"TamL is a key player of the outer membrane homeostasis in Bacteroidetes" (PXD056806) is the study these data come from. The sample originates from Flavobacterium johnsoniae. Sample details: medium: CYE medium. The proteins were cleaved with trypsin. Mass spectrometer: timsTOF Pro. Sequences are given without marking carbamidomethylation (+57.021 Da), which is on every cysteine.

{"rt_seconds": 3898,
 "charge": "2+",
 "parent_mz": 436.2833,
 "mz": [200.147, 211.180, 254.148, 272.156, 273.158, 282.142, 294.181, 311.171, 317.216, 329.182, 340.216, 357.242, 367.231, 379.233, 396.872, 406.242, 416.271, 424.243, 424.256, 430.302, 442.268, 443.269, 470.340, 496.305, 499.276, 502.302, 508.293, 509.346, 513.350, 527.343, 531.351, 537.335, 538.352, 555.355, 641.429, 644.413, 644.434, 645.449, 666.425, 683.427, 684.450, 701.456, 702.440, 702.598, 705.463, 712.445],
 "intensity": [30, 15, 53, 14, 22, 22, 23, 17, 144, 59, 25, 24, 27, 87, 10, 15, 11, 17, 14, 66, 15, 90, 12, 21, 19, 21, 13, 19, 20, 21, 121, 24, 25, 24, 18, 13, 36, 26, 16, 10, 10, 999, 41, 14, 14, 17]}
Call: GLGLTLGIK
Confidence in the match: low
Alternatives: GLGLTLGLK (low)
Ions assigned (first sequence):
y3	317.216
b5-H2O	424.256
y4	430.302
b5	442.268
y5	531.351
b6-H2O	537.335
b6	555.355
y6	644.434
y7	701.456